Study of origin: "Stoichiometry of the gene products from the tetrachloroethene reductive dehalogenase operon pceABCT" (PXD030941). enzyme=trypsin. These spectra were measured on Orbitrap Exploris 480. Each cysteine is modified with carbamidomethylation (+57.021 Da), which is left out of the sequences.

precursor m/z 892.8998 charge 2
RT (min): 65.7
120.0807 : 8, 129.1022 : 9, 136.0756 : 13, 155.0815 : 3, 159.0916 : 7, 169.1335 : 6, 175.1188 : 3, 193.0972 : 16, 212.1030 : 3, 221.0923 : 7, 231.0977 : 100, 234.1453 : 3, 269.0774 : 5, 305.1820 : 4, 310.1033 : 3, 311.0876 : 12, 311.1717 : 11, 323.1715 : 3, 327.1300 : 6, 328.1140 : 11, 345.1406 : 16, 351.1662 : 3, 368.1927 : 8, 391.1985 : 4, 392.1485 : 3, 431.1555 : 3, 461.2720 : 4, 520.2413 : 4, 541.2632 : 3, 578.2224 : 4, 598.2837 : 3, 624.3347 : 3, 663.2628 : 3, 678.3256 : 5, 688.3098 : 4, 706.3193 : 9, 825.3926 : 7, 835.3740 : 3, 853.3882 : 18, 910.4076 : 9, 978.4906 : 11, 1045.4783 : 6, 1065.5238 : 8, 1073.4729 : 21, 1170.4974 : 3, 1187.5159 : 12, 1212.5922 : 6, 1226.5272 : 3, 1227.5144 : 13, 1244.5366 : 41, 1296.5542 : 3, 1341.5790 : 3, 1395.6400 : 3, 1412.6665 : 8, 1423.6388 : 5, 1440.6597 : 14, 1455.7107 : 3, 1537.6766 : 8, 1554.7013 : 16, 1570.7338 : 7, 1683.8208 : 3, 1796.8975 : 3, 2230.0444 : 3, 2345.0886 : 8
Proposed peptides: {"KFDEWFGYNGPVNPD": "near certain, 99%"}
PTMs: none
Elemental formula: C84H109N19O25
Calculated mass: 1783.7842 Da
Error: +0.5 ppm
Explained intensity: 79%
Bond coverage: 11 of 14
Termini: one end was not made by the enzyme
Order taken from the database: K1-D3, P14-D15
Explained peaks: immonium F at 120.0807; immonium Y at 136.0756; internal GP at 155.0815; immonium W at 159.0916; internal GY-CO at 193.0972; internal NP at 212.1030; internal GY at 221.0923; y2 at 231.0977; internal PVN at 311.1717; y3-H2O at 327.1300; y3-NH3 at 328.1140; y3 at 345.1406; internal NGPV at 368.1927; b3 at 391.1985; internal FDE at 392.1485; internal DEW at 431.1555; b4 at 520.2413; y5 at 541.2632; internal FDEW at 578.2224; y6 at 598.2837; a5 at 678.3256; b5-H2O at 688.3098; b5 at 706.3193; a6 at 825.3926; b6-H2O at 835.3740; b6 at 853.3882; b7 at 910.4076; a8 at 1045.4783; b8 at 1073.4729; b9-NH3 at 1170.4974; b9 at 1187.5159; b10-H2O at 1226.5272; b10-NH3 at 1227.5144; b10 at 1244.5366; b11 at 1341.5790; a12 at 1412.6665; b12-NH3 at 1423.6388; b12 at 1440.6597; b13-NH3 at 1537.6766; b13 at 1554.7013